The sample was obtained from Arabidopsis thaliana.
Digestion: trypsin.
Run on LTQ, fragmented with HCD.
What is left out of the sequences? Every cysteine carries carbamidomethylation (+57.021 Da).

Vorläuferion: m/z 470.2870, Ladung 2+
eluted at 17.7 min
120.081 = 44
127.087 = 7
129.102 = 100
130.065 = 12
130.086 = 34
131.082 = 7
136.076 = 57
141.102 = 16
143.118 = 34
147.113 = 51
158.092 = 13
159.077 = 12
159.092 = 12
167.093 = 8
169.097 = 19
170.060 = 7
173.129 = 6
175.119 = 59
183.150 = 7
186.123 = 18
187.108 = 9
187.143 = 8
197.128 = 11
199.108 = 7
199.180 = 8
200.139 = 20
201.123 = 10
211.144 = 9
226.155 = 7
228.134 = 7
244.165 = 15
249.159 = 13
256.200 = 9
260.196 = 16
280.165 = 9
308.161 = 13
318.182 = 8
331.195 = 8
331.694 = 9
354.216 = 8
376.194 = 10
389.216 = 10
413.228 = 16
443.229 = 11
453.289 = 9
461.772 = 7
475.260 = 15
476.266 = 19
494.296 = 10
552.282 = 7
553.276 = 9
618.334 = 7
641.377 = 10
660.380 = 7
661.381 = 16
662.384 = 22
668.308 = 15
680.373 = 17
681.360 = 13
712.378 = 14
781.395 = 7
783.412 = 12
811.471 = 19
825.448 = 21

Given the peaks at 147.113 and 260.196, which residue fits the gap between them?
The peaks are 113.083 apart, matching leucine or isoleucine (L/I) with residue mass 113.084.

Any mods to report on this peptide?
No, nothing to report.

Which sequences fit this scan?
{"KGFIAYIK": "very strong"}

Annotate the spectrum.
120.08 [Imm-F]; 129.10 [y1-H2O]; 130.09 [y1-NH3]; 136.08 [Imm-Y]; 147.11 [y1]; 169.10 [b2-NH3]; 186.12 [b2]; 260.20 [y2]; 318.18 [int. GFI]; 389.22 [int. GFIA]; 461.77 [precursor-NH3++]; 494.30 [y4]; 680.37 [b6]; 811.47 [y7]

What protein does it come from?
Translationally-controlled tumor protein 1 (TCTP1, P31265), residues 85 to 92; it is shared, with other genes numbering 1.

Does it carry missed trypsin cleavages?
No cut occurred after K1, so the count is 1.

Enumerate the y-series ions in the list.
y1, y2, y4 and y7.